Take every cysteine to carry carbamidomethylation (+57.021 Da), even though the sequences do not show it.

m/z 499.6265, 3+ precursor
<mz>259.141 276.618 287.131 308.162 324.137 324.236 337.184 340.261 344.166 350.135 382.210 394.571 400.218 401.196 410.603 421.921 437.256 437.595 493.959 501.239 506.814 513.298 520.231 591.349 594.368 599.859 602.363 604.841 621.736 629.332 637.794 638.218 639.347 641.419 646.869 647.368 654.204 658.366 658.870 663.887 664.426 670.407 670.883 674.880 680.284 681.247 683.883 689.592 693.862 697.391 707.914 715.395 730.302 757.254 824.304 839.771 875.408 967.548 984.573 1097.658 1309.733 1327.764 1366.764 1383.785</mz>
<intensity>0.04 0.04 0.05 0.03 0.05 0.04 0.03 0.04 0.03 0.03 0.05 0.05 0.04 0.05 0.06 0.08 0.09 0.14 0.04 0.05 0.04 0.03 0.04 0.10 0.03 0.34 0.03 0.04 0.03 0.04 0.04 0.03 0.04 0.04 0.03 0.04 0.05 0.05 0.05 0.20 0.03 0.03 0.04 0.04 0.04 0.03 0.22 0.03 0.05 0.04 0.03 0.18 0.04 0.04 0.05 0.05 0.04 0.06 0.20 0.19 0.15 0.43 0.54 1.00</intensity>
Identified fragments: y12 1383.785, y12-NH3 1366.764, y10++ 599.859, y12-NH3++ 683.883, y11++ 663.887, y8 984.573, y9 1097.658, y6 715.395, y11-NH3 1309.733, y10-NH3++ 591.349, y8-NH3 967.548, b4-H2O 382.210, y3-NH3 401.196, b4 400.218, parent-NH3+++ 493.959, b5 513.298, y2-NH3 344.166
Proposed sequence: LGQTIIRPSIGWR [almost certain]
Elemental formula: C68H113N21O17 | Precursor neutral mass: 1495.858 Da | Order taken from the database: I6-R7, P8-R13

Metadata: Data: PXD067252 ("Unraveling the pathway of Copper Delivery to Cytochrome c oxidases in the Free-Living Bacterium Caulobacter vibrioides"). The sample originates from Caulobacter vibrioides NA1000. Recorded for this sample: strain: NA1000; material: whole cells. Cleavage enzyme: trypsin. Analysis was carried out on timsTOF Pro.